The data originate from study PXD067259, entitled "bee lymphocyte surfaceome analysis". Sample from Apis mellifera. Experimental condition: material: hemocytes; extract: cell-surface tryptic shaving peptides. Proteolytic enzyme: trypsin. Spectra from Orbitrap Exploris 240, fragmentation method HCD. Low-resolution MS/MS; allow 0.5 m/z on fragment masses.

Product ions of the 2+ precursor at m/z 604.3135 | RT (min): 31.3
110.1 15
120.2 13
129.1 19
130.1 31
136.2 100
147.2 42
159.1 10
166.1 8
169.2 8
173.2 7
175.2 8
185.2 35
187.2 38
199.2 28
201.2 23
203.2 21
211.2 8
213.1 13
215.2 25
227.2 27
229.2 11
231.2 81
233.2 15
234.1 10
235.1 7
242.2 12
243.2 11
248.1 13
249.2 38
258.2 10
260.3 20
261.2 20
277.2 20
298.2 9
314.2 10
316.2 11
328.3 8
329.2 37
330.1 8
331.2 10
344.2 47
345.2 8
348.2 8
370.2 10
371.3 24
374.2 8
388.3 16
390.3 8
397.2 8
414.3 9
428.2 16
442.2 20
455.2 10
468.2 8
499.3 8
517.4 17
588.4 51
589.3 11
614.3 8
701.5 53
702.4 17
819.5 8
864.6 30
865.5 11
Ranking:
  DDLYLAEQLK | confident
Mods: none; Formula: C54H86N12O19; Precursor error: -0.6 ppm; Intensity explained: 49%; Bond coverage: 8 of 9; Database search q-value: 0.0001; Protein match: Laminin subunit beta-2 (LOC726736, A0A7M7H5U2); Organism: Apis mellifera; Residues the ladder does not order: none
Identified fragments: y1-H2O = 129.1; imm Y = 136.2; y1 = 147.2; a2 = 203.2; b2-H2O = 213.1; b2 = 231.2; y2-H2O = 242.2; y2 = 260.3; a3 = 316.2; b3 = 344.2; y3-H2O = 370.2; y3-NH3 = 371.3; y3 = 388.3; y4-H2O = 499.3; y4 = 517.4; y5 = 588.4; y5 iso1 = 589.3; y6 = 701.5; y6 iso1 = 702.4; y7 = 864.6; y7 iso1 = 865.5